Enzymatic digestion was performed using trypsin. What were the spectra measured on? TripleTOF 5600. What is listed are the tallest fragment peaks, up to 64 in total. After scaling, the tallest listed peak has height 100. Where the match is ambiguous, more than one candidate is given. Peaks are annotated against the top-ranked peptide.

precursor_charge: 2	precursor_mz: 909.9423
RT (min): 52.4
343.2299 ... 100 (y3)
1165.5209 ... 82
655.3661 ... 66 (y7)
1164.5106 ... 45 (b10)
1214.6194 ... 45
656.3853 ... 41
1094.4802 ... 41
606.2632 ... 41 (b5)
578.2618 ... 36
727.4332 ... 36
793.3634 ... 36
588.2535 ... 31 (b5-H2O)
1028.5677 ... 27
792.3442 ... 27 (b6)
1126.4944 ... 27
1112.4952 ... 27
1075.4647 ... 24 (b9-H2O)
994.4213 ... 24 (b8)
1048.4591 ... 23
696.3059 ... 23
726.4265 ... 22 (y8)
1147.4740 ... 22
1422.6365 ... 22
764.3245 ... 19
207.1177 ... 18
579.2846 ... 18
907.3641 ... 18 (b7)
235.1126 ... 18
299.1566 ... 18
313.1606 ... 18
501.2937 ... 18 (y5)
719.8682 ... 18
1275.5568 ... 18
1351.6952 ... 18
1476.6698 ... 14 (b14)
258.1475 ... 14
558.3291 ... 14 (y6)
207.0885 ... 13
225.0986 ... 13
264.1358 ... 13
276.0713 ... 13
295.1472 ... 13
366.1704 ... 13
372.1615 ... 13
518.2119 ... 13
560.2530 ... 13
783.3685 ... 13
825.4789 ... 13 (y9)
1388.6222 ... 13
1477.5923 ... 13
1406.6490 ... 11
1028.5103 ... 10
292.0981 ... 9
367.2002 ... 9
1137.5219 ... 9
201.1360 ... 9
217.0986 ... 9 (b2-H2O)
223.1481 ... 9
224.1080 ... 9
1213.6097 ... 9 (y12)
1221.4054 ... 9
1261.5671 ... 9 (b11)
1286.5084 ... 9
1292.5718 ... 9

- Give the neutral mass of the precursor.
  1817.870 Da, where the mass equals 2 times (m/z − 1.00728).

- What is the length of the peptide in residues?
  Peptide length = 17 residues.

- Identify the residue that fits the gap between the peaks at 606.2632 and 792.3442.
  The match is tryptophan (W): gap 186.0810, residue mass 186.0793.

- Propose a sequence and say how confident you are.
  - AYFSHWDSVAPGSAPVK (99%)